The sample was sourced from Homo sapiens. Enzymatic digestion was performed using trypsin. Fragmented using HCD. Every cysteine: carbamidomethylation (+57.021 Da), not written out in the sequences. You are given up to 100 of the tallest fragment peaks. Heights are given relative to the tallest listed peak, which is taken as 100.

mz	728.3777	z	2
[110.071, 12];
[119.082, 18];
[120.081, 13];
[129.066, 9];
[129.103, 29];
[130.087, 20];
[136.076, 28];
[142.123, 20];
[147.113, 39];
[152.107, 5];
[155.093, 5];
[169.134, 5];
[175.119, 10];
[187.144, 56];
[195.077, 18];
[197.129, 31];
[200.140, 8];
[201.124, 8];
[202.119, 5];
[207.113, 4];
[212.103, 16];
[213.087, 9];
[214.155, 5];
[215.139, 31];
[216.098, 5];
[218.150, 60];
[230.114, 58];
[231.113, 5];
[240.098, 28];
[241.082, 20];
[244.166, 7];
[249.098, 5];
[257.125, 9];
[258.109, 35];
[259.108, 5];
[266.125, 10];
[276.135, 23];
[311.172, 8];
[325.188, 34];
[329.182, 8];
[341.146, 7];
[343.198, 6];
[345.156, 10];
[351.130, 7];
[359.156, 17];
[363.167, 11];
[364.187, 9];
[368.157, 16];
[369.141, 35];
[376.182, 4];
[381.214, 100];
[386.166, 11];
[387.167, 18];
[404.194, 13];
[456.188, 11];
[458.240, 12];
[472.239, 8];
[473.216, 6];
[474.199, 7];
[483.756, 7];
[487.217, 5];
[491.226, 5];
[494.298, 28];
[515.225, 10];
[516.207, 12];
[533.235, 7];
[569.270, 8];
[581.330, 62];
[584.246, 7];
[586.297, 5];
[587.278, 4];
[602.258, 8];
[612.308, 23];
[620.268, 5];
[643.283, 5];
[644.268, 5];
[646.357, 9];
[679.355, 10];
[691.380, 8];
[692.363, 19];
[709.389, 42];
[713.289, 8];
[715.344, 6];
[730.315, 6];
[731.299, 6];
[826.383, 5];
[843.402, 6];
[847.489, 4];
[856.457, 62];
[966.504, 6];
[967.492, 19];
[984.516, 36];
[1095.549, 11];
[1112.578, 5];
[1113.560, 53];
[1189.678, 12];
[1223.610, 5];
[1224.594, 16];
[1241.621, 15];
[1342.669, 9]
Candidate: ITQQ(deam)QFQSIYAK (confident)
Mods: deamidation on Q4
Formula: C66H102N16O21
Monoisotopic mass: 1454.7405 Da
Protein: Recoverin (RCVRN, P35243)
Order taken from the database: none
Peaks accounted for: 381.214: y3, 581.330: y5, 856.457: y7, 218.150: y2, 230.114: internal-TQ, 187.144: a2, 1113.560: y9, 709.389: y6, 147.113: y1, 984.516: y8, 258.109: internal-QQ(deam), 325.188: b3-H2O, 215.139: b2, 197.129: b2-H2O, 129.103: y1-H2O, 136.076: Y immonium, 494.298: y4, 612.308: y10-H2O²⁺, 276.135: internal-QF, 130.087: y1-NH3, 967.492: y8-NH3, 692.363: y6-NH3, 359.156: internal-TQQ(deam), 1224.594: y10-NH3, 212.103: internal-TQ-H2O, 1241.621: y10, 404.194: internal-QFQ, 120.081: F immonium, 363.167: internal-FQS, 1095.549: y9-H2O, 386.166: internal-QQ(deam)Q, 345.156: internal-FQS-H2O, 364.187: y3-NH3, 1342.669: y11, 201.124: y2-NH3, 691.380: y6-H2O, 329.182: internal-QSI, 472.239: b4, 311.172: internal-QSI-H2O, 200.140: y2-H2O, 341.146: internal-TQQ(deam)-H2O, 483.756: y8-H2O²⁺, 533.235: internal-QQ(deam)QF, 343.198: b3, 966.504: y8-H2O, 487.217: internal-TQQ(deam)Q, 491.226: internal-QFQS, 202.119: internal-TQ-CO, 1223.610: y10-H2O, 216.098: internal-QS